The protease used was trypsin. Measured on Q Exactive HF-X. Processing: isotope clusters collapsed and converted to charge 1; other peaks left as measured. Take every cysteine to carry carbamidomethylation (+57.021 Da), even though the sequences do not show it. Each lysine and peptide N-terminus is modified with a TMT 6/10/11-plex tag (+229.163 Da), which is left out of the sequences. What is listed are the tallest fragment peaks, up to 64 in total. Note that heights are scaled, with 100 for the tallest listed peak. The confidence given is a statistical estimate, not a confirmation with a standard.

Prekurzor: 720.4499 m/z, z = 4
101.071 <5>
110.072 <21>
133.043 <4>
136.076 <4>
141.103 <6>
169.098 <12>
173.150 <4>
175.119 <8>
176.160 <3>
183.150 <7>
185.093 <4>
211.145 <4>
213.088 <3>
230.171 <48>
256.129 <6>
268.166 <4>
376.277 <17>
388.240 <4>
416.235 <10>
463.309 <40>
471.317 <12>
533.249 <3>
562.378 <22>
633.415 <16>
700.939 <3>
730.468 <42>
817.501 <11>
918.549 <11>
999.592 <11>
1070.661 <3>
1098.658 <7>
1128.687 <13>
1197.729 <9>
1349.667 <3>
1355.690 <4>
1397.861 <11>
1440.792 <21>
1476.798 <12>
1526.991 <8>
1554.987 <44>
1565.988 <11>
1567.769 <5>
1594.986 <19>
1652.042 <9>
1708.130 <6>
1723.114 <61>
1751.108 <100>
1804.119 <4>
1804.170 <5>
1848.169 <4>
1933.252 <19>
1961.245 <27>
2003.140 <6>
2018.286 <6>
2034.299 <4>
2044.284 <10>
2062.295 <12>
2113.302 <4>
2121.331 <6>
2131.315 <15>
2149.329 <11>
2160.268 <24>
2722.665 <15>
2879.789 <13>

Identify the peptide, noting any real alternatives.
GEPKEVVKPVPITSPAVSK
Probability correct: 99%
Also possible: n/a

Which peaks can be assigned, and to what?
1751.11 b10, 1723.11 a10, 230.17 tag ion, 1554.99 b8, 730.47 y5, 463.31 y2, 1961.25 b12, 562.38 y3, 1933.25 a12, 376.28 y1, 633.42 y4, 2131.32 b14-H2O, 1128.69 y9, 169.10 int. PA, 2062.30 b13, 817.50 y6, 2149.33 b14, 999.59 b5, 918.55 y7, 416.24 b2, 2044.28 b13-H2O, 1197.73 b7, 1652.04 b9, 1526.99 a8, 1098.66 b6, 183.15 int. PI-CO, 141.10 int. PA-CO, 2121.33 a14, 256.13 int. SPA, 211.15 int. PI, 388.24 a2, 1848.17 b11, 185.09 int. SP, 268.17 int. PAV, 2034.30 a13, 1070.66 a6

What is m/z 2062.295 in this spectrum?
At m/z 2062.295: b13, corresponding to the first 13 residues (GEPKEVVKPVPIT), charge 1+.

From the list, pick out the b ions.
b2, b5, b6, b7, b8, b9, b10, b11, b12, b13 and b14.

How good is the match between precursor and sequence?
m/z calculated: 720.4501. Resulting error: -0.3 ppm.